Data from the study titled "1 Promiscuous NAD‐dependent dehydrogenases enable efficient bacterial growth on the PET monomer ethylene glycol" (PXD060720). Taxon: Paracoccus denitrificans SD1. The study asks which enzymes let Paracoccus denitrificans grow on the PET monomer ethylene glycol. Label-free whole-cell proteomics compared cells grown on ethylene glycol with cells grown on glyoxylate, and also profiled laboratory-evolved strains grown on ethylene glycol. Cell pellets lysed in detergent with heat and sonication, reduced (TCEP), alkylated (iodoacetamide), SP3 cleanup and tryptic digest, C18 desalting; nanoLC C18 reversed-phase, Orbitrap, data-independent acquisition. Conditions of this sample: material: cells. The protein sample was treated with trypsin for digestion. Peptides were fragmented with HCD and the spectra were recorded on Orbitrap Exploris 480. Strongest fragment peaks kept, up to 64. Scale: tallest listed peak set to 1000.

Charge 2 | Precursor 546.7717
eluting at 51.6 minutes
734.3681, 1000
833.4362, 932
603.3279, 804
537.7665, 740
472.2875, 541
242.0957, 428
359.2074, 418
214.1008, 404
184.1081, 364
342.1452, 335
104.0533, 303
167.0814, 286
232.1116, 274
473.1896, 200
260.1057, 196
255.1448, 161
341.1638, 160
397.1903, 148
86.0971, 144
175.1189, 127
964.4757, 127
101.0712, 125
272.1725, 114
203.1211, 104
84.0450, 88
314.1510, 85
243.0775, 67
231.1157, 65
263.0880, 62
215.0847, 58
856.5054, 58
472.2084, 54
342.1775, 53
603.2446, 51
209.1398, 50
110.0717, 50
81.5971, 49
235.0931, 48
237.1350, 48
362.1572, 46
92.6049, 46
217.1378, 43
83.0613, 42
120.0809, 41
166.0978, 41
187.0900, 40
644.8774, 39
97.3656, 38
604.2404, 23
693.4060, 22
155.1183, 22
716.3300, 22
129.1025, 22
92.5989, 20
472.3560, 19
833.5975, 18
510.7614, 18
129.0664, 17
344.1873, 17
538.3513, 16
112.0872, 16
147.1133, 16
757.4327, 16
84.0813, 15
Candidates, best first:
1. QMVMMIAP(ox)R (80%)
2. QMVMM(ox)IAPR (20%)
Same sequence; the site is what is uncertain.
Fragment annotation (best match): 175.12: y1, 359.21: y3, 472.29: y4, 603.33: y5, 734.37: y6, 833.44: y7, 964.48: y8, 260.11: b2, 342.18: y3-NH3, 242.10: b2-H2O, 243.08: b2-NH3, 341.16: b3-H2O, 342.15: b3-NH3, 472.21: b4-H2O, 473.19: b4-NH3, 603.24: b5-H2O, 716.33: b6-H2O, 101.07: a1, 232.11: a2, 537.77: prec-H2O++, 203.12: internal MV-CO, 231.12: internal MV, 235.09: internal MM-CO, 263.09: internal MM, 362.16: internal MVM, 84.05: immonium Q-NH3, 86.10: immonium L/I, 104.05: immonium M, 112.09: immonium R-NH3